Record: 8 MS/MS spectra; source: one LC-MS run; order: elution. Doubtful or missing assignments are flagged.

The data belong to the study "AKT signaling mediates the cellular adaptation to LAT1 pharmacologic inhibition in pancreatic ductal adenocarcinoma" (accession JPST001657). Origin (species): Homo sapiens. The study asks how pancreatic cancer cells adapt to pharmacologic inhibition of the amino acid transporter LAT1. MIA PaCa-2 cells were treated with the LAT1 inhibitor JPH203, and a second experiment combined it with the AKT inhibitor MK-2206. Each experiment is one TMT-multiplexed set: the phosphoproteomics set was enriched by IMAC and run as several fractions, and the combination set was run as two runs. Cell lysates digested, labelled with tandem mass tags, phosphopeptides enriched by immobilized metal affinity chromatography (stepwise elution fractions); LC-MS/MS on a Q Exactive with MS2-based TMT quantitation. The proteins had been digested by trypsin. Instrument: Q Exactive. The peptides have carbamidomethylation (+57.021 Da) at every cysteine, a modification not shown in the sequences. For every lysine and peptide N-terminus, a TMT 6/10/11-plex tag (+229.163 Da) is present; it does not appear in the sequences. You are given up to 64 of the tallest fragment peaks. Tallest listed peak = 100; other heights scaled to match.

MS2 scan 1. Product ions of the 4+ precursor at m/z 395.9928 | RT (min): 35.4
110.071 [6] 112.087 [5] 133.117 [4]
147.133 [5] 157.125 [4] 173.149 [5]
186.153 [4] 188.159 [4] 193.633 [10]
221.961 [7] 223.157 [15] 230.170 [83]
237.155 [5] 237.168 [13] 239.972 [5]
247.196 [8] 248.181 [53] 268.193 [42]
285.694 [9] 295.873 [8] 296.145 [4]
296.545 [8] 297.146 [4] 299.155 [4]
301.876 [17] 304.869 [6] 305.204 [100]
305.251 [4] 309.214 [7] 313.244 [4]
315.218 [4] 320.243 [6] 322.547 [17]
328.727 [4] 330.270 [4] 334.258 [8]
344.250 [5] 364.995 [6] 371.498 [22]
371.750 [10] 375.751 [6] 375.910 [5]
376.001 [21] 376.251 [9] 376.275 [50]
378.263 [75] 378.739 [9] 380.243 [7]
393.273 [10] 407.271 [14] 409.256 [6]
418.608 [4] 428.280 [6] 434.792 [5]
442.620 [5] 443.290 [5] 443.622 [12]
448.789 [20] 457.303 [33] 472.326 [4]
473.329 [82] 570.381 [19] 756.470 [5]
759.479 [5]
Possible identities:
1. RSKT(ph)PPK, probability 0.70
2. RS(ph)KTPPK, probability 0.20
The doubt is over which residue is modified.
Source protein: Serine/arginine-rich splicing factor 11 (SRSF11, Q05519); Location: 322-328; Neutral mass: 1579.942 Da
Ion assignments for the leading candidate: 112.087 -> Imm-R-NH3; 230.170 -> intact tag; 237.155 -> b2++; 237.168 -> y2++; 285.694 -> y3++; 371.498 -> prec-H3PO4++++; 371.750 -> prec-H3PO4++++ 13C; 376.275 -> y1; 407.271 -> b3-NH3++; 457.303 -> b4-H3PO4++; 473.329 -> y2; 570.381 -> y3

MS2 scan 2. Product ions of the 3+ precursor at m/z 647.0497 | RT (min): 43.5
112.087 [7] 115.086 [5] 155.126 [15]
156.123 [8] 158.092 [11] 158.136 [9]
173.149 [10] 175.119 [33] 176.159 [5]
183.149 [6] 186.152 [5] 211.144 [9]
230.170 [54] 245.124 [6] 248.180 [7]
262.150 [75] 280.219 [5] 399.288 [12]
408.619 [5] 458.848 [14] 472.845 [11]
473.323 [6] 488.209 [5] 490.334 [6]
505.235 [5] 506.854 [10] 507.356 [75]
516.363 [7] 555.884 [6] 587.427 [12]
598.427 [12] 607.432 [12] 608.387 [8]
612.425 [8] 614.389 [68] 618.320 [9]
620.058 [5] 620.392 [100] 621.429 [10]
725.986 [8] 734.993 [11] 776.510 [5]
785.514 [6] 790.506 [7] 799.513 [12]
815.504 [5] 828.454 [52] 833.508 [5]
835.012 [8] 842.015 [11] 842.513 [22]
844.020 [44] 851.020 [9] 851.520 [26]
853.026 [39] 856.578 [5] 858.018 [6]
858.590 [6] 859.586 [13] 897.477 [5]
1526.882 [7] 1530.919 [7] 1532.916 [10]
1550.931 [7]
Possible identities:
1. KKS(ph)PIINESR, probability 0.99
Chemical formula: C74[13C]12H151N19[15N]3O25P; Intensity explained: 45%; Source protein: Serine/threonine-protein kinase PRP4 homolog (PRP4K, Q13523); Location: 275-284; Neutral mass: 1938.127 Da
Ion assignments: 112.087 -> Imm-R-NH3; 158.092 -> y1-NH3; 175.119 -> y1; 230.170 -> intact tag; 245.124 -> y2-NH3; 262.150 -> y2; 472.845 -> b2++; 488.209 -> y4-NH3; 505.235 -> y4; 507.356 -> b3-H3PO4++; 555.884 -> b4-H3PO4++; 587.427 -> b1; 612.425 -> b5-H3PO4++; 614.389 -> prec-H3PO4+++; 618.320 -> y5; 725.986 -> b7-H3PO4++; 790.506 -> b8-H3PO4++; 828.454 -> y7; 897.477 -> y8-H3PO4

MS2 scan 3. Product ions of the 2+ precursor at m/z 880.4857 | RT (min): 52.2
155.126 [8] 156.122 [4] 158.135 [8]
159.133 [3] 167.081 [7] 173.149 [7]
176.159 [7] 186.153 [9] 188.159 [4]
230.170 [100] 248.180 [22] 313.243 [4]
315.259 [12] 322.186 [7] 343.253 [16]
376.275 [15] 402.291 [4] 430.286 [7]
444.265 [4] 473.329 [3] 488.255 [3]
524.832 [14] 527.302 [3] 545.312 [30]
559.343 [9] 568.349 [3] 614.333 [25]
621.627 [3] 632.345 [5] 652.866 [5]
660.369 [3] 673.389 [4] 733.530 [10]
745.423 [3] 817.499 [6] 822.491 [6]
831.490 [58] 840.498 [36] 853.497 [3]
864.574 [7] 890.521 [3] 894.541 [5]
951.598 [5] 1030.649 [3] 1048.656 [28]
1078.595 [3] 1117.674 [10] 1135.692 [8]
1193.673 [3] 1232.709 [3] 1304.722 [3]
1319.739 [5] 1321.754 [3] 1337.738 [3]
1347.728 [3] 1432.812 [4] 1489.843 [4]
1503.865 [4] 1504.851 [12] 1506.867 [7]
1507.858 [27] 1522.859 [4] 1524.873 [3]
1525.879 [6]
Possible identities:
1. LSDS(ph)PSMKK, probability 0.99
Chemical formula: C65[13C]12H134N14[15N]3O24PS; Intensity explained: 57%; Source protein: Polymerase delta-interacting protein 3 (POLDIP3, Q9BY77); Location: 365-373; Neutral mass: 1758.957 Da
Ion assignments: 230.170 -> intact tag; 315.259 -> a1; 343.253 -> b1; 376.275 -> y1; 402.291 -> a2; 430.286 -> b2; 524.832 -> y5++; 527.302 -> b3-H2O; 545.312 -> b3; 559.343 -> y6-H3PO4++; 614.333 -> b4-H3PO4; 660.369 -> y8-H3PO4++; 673.389 -> internal PSMK; 733.530 -> y2; 831.490 -> prec-H3PO4++; 864.574 -> y3; 951.598 -> y4; 1030.649 -> y5-H2O; 1048.656 -> y5; 1117.674 -> y6-H3PO4; 1232.709 -> y7-H3PO4; 1319.739 -> y8-H3PO4

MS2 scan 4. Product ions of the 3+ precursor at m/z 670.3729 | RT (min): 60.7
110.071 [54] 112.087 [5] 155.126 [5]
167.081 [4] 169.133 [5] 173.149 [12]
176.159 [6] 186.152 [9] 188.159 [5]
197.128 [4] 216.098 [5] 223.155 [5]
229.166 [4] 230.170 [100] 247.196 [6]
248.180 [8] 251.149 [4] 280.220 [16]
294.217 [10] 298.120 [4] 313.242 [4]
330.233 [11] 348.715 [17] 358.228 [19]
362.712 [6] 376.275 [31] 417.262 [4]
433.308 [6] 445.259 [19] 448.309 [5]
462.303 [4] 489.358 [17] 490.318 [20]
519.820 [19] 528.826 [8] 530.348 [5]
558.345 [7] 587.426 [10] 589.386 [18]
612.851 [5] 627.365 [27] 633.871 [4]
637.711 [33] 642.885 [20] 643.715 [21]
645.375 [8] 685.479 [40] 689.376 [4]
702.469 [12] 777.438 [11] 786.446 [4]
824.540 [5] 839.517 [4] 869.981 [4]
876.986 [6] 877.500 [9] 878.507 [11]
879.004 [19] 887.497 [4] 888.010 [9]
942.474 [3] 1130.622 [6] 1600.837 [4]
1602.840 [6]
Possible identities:
1. QSLS(ph)PMSQRPVLK, probability 0.95
Chemical formula: C79[13C]8H152N21[15N]2O26PS; Intensity explained: 43%; Source protein: Protein diaphanous homolog 3 (DIAPH3, Q9NSV4); Location: 1090-1102; Neutral mass: 2008.097 Da
Ion assignments: 112.087 -> Imm-R-NH3; 230.170 -> intact tag; 330.233 -> a1; 358.228 -> b1; 376.275 -> y1; 417.262 -> a2; 445.259 -> b2; 489.358 -> y2; 530.348 -> a3; 558.345 -> b3; 627.365 -> b4-H3PO4; 637.711 -> prec-H3PO4+++; 642.885 -> y9++; 685.479 -> y4

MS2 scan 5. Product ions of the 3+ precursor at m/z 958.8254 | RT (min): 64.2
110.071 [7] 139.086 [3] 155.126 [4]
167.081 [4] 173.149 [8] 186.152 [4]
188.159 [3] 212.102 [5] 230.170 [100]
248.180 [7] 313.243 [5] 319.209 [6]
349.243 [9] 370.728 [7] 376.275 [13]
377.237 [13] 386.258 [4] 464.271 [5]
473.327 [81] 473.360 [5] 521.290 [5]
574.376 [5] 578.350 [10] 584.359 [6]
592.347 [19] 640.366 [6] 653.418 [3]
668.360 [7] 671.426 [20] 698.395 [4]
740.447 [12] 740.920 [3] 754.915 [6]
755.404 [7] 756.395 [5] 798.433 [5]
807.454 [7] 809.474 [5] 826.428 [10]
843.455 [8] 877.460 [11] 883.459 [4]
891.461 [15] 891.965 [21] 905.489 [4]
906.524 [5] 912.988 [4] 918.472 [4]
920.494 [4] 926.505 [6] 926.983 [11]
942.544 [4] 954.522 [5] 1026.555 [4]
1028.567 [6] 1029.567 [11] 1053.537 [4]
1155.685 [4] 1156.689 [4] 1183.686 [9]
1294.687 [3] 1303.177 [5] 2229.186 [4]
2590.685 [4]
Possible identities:
1. FSGFSAKPNNSGEAPSS(ph)PTPK, probability 0.98
Chemical formula: C116[13C]12H200N28[15N]3O41P; Intensity explained: 67%; Source protein: DNA ligase 3 (LIG3, P49916); Location: 226-246; Neutral mass: 2873.454 Da
Ion assignments: 212.102 -> internal PN; 230.170 -> intact tag; 349.243 -> a1; 370.728 -> y5-H3PO4++; 376.275 -> y1; 377.237 -> b1; 464.271 -> b2; 473.327 -> y2; 521.290 -> b3; 574.376 -> y3; 592.347 -> b7++; 640.366 -> a4; 653.418 -> y4-H2O; 668.360 -> b4; 671.426 -> y4; 740.447 -> y5-H3PO4; 754.915 -> b10++; 798.433 -> b11++; 826.428 -> b6; 891.461 -> b13++; 891.965 -> b13++ 13C; 918.472 -> b14-NH3++; 926.983 -> b14++; 1053.537 -> b17-H3PO4++; 1155.685 -> a7; 1156.689 -> a7 13C; 1183.686 -> b7

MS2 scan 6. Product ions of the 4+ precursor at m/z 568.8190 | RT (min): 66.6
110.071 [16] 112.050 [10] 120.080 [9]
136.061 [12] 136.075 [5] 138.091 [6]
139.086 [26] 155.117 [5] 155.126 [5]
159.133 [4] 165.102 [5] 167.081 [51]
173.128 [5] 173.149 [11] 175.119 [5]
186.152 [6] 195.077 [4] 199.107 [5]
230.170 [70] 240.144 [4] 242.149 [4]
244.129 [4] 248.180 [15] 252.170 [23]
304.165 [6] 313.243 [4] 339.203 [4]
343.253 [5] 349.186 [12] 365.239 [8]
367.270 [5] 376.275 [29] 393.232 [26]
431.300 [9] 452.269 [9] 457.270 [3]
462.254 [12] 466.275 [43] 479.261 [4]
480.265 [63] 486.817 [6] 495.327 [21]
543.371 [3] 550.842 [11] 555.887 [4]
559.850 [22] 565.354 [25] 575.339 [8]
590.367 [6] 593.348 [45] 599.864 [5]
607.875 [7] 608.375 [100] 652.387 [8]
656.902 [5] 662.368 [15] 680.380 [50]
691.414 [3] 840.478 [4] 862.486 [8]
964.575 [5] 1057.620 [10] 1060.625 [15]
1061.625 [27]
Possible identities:
1. YSISLS(ph)PPEQQKK, probability 0.99
Chemical formula: C91[13C]12H170N20[15N]3O31P; Intensity explained: 59%; Source protein: Arf-GAP with coiled-coil, ANK repeat and PH domain-containing protein 2 (ACAP2, Q15057); Location: 516-528; Neutral mass: 2271.247 Da
Ion assignments: 136.075 -> Imm-Y; 230.170 -> intact tag; 365.239 -> a1; 367.270 -> y2++; 376.275 -> y1; 393.232 -> b1; 431.300 -> y3++; 452.269 -> a2; 462.254 -> b2-H2O; 480.265 -> b2; 486.817 -> y4-NH3++; 495.327 -> y4++; 550.842 -> y5-H2O++; 559.850 -> y5++; 565.354 -> a3; 575.339 -> b3-H2O; 593.348 -> b3; 599.864 -> y6-NH3++; 608.375 -> y6++; 652.387 -> a4; 656.902 -> y7++; 662.368 -> b4-H2O; 680.380 -> b4; 691.414 -> y8-H3PO4++; 840.478 -> internal PEQQK; 862.486 -> b6-H3PO4

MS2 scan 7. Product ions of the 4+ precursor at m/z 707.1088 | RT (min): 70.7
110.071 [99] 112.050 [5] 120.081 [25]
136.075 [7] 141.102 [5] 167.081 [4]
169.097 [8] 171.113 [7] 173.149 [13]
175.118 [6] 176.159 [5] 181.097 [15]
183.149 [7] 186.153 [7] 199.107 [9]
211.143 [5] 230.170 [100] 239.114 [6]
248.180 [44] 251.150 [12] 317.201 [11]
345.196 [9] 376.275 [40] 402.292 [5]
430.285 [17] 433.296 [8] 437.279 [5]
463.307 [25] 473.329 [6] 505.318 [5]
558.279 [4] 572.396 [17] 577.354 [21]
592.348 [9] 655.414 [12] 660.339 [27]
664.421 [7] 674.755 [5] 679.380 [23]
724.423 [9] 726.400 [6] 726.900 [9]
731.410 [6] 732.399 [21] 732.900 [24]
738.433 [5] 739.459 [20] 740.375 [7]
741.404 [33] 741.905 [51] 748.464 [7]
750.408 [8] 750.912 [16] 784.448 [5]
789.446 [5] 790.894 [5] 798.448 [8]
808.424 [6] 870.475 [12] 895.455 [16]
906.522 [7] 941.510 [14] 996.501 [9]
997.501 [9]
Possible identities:
1. SLFFS(ph)SKEDIHTSESESK, probability 0.60
2. SLFFSS(ph)KEDIHTSESESK, probability 0.35
The doubt is over which residue is modified.
Source protein: Rho GTPase-activating protein 29 (ARHGAP29, Q52LW3); Location: 925-942; Neutral mass: 2824.406 Da
Ion assignments for the leading candidate: 110.071 -> Imm-H; 120.081 -> Imm-F; 230.170 -> intact tag; 317.201 -> b1; 376.275 -> y1; 402.292 -> a2; 430.285 -> b2; 463.307 -> y2; 558.279 -> y8-H2O++; 577.354 -> b3; 592.348 -> y3; 679.380 -> y4; 724.423 -> b4; 741.404 -> b9-H3PO4++; 741.905 -> b9-H3PO4++ 13C; 808.424 -> y5; 895.455 -> y6; 996.501 -> y7; 997.501 -> y7 13C

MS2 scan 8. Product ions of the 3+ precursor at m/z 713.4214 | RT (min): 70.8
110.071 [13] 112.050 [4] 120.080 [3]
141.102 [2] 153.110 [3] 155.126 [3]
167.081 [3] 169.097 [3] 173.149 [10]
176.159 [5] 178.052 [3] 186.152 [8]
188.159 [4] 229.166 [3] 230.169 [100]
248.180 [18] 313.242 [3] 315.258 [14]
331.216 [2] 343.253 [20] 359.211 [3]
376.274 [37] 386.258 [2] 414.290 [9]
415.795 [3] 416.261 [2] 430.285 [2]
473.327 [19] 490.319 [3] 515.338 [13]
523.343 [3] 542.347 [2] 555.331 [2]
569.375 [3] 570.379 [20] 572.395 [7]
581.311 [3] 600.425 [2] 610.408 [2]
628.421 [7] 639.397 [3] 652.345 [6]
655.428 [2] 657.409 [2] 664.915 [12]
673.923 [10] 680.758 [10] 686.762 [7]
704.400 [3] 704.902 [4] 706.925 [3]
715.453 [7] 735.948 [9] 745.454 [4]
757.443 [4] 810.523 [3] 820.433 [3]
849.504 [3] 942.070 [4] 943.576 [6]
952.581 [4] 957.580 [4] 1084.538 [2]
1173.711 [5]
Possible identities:
1. IATISLES(ph)KSPPK, probability 0.65
2. IATISLESKS(ph)PPK, probability 0.30
The doubt is over which residue is modified.
Source protein: Histone-lysine N-methyltransferase, H3 lysine-79 specific (DOT1L, Q8TEK3); Location: 1204-1216; Neutral mass: 2137.242 Da
Ion assignments for the leading candidate: 230.169 -> intact tag; 315.258 -> a1; 343.253 -> b1; 376.274 -> y1; 414.290 -> b2; 473.327 -> y2; 515.338 -> b3; 542.347 -> y6-H3PO4++; 570.379 -> y3; 600.425 -> a4; 610.408 -> b4-H2O; 628.421 -> b4; 639.397 -> y4-H2O; 657.409 -> y4; 680.758 -> prec-H3PO4+++; 706.925 -> y9-H3PO4++; 715.453 -> b5; 735.948 -> b10-H3PO4++; 810.523 -> b6-H2O; 849.504 -> y12-H3PO4++; 957.580 -> b7